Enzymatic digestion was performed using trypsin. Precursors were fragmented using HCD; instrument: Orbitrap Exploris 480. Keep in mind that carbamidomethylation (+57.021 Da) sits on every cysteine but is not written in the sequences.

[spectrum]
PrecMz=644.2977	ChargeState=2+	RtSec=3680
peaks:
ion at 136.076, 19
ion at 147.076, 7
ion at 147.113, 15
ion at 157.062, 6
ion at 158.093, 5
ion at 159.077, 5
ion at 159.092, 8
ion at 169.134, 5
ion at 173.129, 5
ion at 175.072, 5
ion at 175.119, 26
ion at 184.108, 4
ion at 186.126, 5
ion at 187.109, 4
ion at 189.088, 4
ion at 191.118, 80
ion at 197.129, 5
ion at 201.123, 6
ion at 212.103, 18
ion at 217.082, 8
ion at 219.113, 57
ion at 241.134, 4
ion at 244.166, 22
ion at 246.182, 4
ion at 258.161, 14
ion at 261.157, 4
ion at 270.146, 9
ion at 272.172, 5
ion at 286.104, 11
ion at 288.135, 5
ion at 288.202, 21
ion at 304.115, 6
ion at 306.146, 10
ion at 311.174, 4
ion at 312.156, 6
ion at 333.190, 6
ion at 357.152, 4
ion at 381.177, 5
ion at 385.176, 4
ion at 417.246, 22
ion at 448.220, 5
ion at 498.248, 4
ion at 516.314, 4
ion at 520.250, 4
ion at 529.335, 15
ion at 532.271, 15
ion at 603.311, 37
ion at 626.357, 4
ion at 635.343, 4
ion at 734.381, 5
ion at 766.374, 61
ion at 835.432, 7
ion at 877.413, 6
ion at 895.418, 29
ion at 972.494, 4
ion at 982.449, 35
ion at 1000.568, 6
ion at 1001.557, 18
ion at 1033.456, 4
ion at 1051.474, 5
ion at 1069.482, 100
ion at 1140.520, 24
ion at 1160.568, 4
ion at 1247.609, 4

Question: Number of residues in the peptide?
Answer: It has 11 residues.

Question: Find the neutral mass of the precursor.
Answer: That works out to 1286.581 Da: (m/z − 1.00728) × 2.

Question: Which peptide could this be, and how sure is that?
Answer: FASSEYADELR - 0.99

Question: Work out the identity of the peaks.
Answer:
| m/z | ion |
|---|---|
| 136.076 | immonium Y |
| 147.076 | SS-CO internal |
| 157.062 | SS-H2O internal |
| 158.093 | y1-NH3 |
| 159.077 | AS internal |
| 175.072 | SS internal |
| 175.119 | y1 |
| 189.088 | SE-CO internal |
| 191.118 | a2 |
| 217.082 | SE internal |
| 219.113 | b2 |
| 286.104 | SSE-H2O internal |
| 288.135 | b3-H2O |
| 288.202 | y2 |
| 304.115 | SSE internal |
| 306.146 | b3 |
| 417.246 | y3 |
| 532.271 | y4 |
| 603.311 | y5 |
| 766.374 | y6 |
| 877.413 | y7-H2O |
| 895.418 | y7 |
| 982.449 | y8 |
| 1051.474 | y9-H2O |
| 1069.482 | y9 |
| 1140.520 | y10 |

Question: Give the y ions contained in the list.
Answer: y1, y2, y3, y4, y5, y6, y7, y8, y9 and y10.